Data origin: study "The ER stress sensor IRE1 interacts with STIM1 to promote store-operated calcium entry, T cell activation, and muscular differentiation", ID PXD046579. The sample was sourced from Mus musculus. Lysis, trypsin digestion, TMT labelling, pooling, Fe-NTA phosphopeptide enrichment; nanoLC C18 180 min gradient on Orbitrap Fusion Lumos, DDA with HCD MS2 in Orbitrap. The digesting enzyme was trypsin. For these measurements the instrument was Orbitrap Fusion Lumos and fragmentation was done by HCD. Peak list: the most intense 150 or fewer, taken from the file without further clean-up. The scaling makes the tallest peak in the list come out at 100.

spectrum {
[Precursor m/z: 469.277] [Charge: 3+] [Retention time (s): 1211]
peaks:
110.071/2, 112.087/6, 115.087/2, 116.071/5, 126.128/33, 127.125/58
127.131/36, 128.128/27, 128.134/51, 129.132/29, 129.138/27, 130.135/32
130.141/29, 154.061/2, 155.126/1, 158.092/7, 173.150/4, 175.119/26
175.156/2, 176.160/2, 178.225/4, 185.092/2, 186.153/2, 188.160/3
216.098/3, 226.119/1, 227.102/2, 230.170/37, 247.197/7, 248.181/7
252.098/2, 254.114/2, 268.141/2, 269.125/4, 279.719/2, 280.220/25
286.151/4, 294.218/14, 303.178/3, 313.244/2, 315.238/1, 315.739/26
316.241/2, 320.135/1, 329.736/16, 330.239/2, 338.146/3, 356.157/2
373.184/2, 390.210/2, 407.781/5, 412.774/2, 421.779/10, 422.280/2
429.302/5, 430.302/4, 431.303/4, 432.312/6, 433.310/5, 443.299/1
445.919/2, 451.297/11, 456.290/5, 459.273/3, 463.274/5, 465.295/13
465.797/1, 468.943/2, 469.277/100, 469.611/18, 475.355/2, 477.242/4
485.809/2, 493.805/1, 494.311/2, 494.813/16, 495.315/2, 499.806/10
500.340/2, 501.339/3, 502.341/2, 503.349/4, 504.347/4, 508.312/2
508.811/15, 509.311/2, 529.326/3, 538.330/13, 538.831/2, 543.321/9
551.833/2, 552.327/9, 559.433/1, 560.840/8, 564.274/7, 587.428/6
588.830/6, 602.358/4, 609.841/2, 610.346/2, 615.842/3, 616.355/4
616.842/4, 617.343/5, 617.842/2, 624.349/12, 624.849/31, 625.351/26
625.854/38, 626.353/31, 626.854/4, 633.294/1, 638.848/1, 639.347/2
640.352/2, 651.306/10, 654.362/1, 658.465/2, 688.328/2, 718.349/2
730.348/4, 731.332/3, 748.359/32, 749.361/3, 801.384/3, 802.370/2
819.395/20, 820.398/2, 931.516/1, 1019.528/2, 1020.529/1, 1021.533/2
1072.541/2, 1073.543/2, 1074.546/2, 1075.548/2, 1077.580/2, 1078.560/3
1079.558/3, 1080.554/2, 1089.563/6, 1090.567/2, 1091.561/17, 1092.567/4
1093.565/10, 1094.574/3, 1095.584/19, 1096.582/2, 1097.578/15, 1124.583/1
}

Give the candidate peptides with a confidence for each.
[TMT6plex]-K[TMT6plex]APSSSSQR
Probability correct: 0.99

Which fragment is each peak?
112.09 imm. R-NH3, 126.13 reporter ion, 127.13 reporter ion, 127.13 reporter ion, 128.13 reporter ion, 128.13 reporter ion, 129.13 reporter ion, 129.14 reporter ion, 130.14 reporter ion, 130.14 reporter ion, 158.09 y_1-NH3, 175.12 y_1, 230.17 cleaved tag, 286.15 y_2-NH3, 294.22 b_1^2, 303.18 y_2, 329.74 b_2^2, 330.24 b_2^2+i, 373.18 y_3-NH3, 390.21 y_3, 412.77 b_4-H2O^2, 421.78 b_4^2, 422.28 b_4^2+i, 456.29 b_5-H2O^2, 463.27 precursor-H2O^3, 465.30 b_5^2, 465.80 b_5^2+i, 469.28 precursor^3, 469.61 precursor^3+i, 477.24 y_4, 499.81 b_6-H2O^2, 508.81 b_6^2, 509.31 b_6^2+i, 543.32 b_7-H2O^2, 552.33 b_7^2, 559.43 a_1, 564.27 y_5, 587.43 b_1, 616.36 b_8^2, 633.29 y_6-H2O, 651.31 y_6, 658.47 b_2, 730.35 y_7-H2O, 731.33 y_7-NH3, 748.36 y_7, 749.36 y_7+i, 801.38 y_8-H2O, 802.37 y_8-NH3, 819.40 y_8, 820.40 y_8+i

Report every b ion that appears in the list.
b1, b2, b4, b5, b6, b7 and b8.

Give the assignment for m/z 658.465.
It is b_2 at m/z 658.465: the first 2 residues (KA), charge 1+.

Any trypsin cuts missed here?
Cleavage did not occur after K1; the total is 1.